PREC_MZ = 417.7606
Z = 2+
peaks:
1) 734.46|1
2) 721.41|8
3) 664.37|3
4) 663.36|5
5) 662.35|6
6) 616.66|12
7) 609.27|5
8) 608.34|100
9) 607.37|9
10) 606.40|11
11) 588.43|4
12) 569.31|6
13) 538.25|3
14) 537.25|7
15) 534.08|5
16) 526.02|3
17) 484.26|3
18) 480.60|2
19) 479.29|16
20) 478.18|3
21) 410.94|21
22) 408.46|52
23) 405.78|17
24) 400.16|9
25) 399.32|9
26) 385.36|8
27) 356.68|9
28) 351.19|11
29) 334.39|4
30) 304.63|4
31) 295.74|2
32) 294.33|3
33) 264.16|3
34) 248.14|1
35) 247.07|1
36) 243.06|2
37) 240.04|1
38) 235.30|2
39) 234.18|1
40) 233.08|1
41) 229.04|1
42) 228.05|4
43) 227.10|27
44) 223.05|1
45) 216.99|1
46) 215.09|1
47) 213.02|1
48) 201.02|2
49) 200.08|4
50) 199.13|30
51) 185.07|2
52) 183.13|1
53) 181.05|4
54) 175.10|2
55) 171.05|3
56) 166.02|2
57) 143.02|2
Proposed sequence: LLEQGLR(+6)
Estimated confidence: weak, 50%
Lower-ranked matches: LLEQGIR(+6), weak, 50%
The sequence fits with Ile and with Leu.
Ion assignments (top candidate): y1 +R(+6) = 181.05 | y2 +L = 294.33 | y3 +G = 351.19 | y4 +Q = 479.29 | y5 +E = 608.34 | y5^2+ = 304.63 | y6 +L = 721.41 | b2 +LL = 227.10 | b4 +EQ = 484.26 | a2 = 199.13 | parent-H2O^2+ = 408.46 | y5 isotope = 609.27

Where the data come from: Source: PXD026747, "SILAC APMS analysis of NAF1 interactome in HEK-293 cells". In terms of species, the sample is from Homo sapiens. Recorded for this sample: strain: Flp-In T-REx 293; material: cells; time: 3 h induction. Digestion protease: trypsin. Instrument = LTQ Orbitrap Elite. Low-resolution MS/MS; allow 0.5 m/z on fragment masses.